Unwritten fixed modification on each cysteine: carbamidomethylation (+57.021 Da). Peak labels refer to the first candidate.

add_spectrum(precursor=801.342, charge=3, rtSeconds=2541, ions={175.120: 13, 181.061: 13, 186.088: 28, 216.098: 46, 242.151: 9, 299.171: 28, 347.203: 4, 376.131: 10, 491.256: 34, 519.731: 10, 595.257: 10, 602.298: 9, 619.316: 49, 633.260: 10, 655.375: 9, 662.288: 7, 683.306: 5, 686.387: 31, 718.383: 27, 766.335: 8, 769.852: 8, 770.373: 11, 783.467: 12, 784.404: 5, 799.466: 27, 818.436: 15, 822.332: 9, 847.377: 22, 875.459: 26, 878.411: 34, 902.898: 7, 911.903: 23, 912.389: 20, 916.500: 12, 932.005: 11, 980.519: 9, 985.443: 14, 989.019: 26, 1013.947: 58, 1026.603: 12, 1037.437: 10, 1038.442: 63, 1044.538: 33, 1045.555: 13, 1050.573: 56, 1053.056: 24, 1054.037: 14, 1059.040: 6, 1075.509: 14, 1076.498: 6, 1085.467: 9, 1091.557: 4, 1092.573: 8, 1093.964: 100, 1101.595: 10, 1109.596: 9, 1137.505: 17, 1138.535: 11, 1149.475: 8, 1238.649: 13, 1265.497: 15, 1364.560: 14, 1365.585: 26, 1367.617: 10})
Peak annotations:
| m/z | ion |
|---|---|
| 175.120 | y1 +R |
| 347.203 | y3 +AT |
| 491.256 | y5 +GS |
| 619.316 | y6 +Q |
| 718.383 | y7 +V |
| 878.411 | y8 +C |
| 1038.442 | y9 +C |
| 519.731 | y9^2 |
| 1137.505 | y10 +V |
| 1365.585 | y12 +PM |
| 683.306 | y12^2 |
| 847.377 | y15^2 +GRD |
| 911.903 | y16^2 +E |
| 985.443 | y17^2 +F |
| 1013.947 | y18^2 +G |
| 1093.964 | y19^2 +C |
| 216.098 | b2 +SQ |
| 376.131 | b3 +C |
| 1265.497 | b11 |
| 633.260 | b11^2 |
| 1364.560 | b12 +V |
| 602.298 | y6-17 |
| 902.898 | y16-18^2 |
| 1149.475 | y20-17^2 |
| 186.088 | internal QG |
Call: SQCGFEGRDPMVCCVQGSATR
Match confidence: 99%
Modified residues: only the fixed ones; Elemental formula: C94H152N32O34S4; Monoisotopic mass: 2401.0032 Da; Cleavages seen: 14 of 20; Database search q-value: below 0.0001; Protein match: CLIP domain-containing serine protease (100114471, A0A7M6UD36); Residues: 67-87; Species: Nasonia vitripennis; Precursor neutral mass: 2401.004 Da

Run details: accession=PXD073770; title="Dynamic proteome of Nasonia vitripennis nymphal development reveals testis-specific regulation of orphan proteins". The biological material was derived from Nasonia vitripennis. Enzymatic digestion was performed using trypsin. The data come from Q Exactive HF.